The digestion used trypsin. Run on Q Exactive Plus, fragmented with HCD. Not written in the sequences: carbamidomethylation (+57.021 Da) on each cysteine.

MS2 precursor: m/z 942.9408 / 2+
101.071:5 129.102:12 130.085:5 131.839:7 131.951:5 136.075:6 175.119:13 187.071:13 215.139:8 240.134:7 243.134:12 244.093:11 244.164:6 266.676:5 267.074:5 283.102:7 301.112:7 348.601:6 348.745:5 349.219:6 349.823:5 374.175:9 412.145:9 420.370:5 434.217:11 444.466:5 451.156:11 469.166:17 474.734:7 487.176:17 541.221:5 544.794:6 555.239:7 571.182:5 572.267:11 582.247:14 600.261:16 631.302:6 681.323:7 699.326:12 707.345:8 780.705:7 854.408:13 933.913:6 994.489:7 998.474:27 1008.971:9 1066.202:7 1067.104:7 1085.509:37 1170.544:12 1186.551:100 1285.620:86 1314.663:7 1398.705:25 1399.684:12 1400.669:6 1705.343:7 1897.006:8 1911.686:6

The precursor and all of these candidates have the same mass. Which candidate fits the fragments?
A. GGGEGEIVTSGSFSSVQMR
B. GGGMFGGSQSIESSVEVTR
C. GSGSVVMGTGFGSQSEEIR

Candidate A, GGGEGEIVTSGSFSSVQMR.

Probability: 0.99
Annotation: {"101.071": "imm Q", "175.119": "y1+", "187.071": "int. GE", "215.139": "int. EI-CO", "243.134": "int. EI", "244.093": "int. GGE", "283.102": "b4-H2O+", "301.112": "b4+", "434.217": "y3+", "469.166": "b6-H2O+", "487.176": "b6+", "572.267": "a7+", "582.247": "b7-H2O+", "600.261": "b7+", "681.323": "b8-H2O+", "699.326": "b8+", "707.345": "y6+", "854.408": "y7+", "998.474": "y9+", "1085.509": "y10+", "1186.551": "y11+", "1285.620": "y12+", "1398.705": "y13+"}